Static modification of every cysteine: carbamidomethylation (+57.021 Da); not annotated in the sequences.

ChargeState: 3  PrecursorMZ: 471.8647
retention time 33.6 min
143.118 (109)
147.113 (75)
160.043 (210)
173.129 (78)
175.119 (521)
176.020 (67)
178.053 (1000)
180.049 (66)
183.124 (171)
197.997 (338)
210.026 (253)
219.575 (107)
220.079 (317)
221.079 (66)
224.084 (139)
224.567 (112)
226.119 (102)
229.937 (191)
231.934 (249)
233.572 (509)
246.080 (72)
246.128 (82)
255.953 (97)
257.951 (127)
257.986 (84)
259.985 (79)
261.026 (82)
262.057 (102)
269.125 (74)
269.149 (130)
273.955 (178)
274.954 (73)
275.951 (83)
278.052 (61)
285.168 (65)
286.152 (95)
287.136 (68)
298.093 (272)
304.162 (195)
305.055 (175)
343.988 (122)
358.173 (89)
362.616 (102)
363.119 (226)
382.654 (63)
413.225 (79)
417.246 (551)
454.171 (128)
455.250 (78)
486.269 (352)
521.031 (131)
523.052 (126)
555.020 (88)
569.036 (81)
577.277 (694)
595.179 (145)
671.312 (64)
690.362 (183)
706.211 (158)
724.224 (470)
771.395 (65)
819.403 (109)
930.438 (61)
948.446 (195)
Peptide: QRQEELCLER, carrying an iron(III) ion in place of three protons (+52.911 Da) at an undetermined site
ID confidence: fairly high
From protein: Retinol-binding protein 4 (Rbp4, Q00724)
Peak annotations:
ion	m/z
y(1)	175.119
y(2)	304.162
y(3)	417.246
y(4)	577.277
y(5)	690.362
y(6)	819.403
b(2)	285.168
b(3)	413.225
b(4)	595.179
b(4)++	298.093
b(5)	724.224
b(5)++	362.616
y(2)-H2O	286.152
y(2)-NH3	287.136
b(5)-H2O	706.211

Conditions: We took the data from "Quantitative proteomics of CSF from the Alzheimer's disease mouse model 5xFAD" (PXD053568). The sample was obtained from Mus musculus. Sample conditions: material: cerebrospinal fluid. The proteins had been digested by trypsin. Fragment spectra were generated by HCD and measured on Q Exactive HF.